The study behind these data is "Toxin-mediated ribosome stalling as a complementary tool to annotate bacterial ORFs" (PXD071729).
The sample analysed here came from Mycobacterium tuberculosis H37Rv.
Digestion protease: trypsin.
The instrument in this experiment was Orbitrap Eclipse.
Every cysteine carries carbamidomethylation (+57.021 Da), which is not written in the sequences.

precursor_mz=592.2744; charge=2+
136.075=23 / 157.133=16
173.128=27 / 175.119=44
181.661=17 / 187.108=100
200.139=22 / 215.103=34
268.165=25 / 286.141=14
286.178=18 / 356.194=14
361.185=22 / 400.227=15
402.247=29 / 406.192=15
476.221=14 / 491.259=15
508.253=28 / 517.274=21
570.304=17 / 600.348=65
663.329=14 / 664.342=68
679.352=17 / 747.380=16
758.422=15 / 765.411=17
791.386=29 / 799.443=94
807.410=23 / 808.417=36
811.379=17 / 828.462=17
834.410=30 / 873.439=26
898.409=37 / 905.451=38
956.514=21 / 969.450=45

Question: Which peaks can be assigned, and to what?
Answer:
175.119: y1 +R
402.247: y4 +GVA
517.274: y5 +D
664.342: y6 +F
811.379: y7 +M(+15.99)
406.192: y7++
898.409: y8 +S
969.450: y9 +A
215.103: b2 +DV
286.141: b3 +A
747.380: y7-CH4SO
834.410: y8-CH4SO
905.451: y9-CH4SO
476.221: y9-H2O++
187.108: a2

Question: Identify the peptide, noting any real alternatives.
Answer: DVASM(+15.99)FDGVAR (99%)

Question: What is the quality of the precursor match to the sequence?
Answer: m/z calculated: 592.2742. Resulting error: +0.3 ppm.

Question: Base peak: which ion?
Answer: m/z: 187.108 | Ion: a2 | Description: the first 2 residues (DV), charge 1+, minus CO